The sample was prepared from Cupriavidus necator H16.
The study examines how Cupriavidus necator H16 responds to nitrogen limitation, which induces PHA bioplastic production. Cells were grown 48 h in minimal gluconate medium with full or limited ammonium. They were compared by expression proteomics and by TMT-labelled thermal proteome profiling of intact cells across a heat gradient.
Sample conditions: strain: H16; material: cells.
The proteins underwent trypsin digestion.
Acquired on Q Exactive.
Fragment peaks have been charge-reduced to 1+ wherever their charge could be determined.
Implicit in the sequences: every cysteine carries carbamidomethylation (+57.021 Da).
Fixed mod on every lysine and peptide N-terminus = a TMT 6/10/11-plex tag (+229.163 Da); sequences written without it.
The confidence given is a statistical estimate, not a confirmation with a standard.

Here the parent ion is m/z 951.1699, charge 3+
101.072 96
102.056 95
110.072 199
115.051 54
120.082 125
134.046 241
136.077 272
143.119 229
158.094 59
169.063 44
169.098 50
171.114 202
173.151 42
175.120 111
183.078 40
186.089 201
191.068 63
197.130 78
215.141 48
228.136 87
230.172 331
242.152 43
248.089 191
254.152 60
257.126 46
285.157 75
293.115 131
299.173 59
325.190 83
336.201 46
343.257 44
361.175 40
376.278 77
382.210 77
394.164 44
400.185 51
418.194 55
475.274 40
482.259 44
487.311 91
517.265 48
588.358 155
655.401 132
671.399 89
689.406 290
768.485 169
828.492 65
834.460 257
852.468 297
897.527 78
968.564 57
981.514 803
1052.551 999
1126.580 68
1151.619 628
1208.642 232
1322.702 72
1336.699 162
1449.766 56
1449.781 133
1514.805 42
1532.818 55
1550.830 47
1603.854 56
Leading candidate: SGTLTYEAVGQLTALGLGQSSAVGIGGD
Confidence: confident, 99%
Alternative assignments: none found
Modifications: only the fixed ones | Error: +2.3 ppm | Share of listed intensity explained: 79% | Bonds covered: 17 of 27 | Source protein: Succinate--CoA ligase [ADP-forming] subunit alpha (sucD, Q0KE74) | Taxon: Cupriavidus necator | Measured neutral mass: 2850.488 Da
Marked peaks:
101.072 96 Q immonium
102.056 95 E immonium
110.072 199 unknown
115.051 54 int GG
120.082 125 unknown
134.046 241 y1
136.077 272 Y immonium
143.119 229 int AV-CO
158.094 59 int GQ-CO
169.063 44 unknown
169.098 50 unknown
171.114 202 int AV
173.151 42 unknown
175.120 111 unknown
183.078 40 unknown
186.089 201 int GQ
191.068 63 y2
197.130 78 int TL-H2O
215.141 48 int TL
228.136 87 int AVG
230.172 331 tag ion
242.152 43 int QL
248.089 191 y3
254.152 60 unknown
257.126 46 unknown
285.157 75 int VGQ
293.115 131 int YE
299.173 59 int GQL
325.190 83 unknown
336.201 46 unknown
343.257 44 unknown
361.175 40 y4
376.278 77 unknown
382.210 77 unknown
394.164 44 int TYE
400.185 51 y5-H2O
418.194 55 y5
475.274 40 b3
482.259 44 unknown
487.311 91 unknown
517.265 48 y6
588.358 155 b4
655.401 132 unknown
671.399 89 b5-H2O
689.406 290 b5
768.485 169 unknown
828.492 65 unknown
834.460 257 b6-H2O
852.468 297 b6
897.527 78 unknown
968.564 57 unknown
981.514 803 b7
1052.551 999 b8
1126.580 68 unknown
1151.619 628 b9
1208.642 232 b10
1322.702 72 unknown
1336.699 162 b11
1449.766 56 unknown
1449.781 133 b12
1514.805 42 unknown
1532.818 55 b13-H2O
1550.830 47 b13
1603.854 56 b14-H2O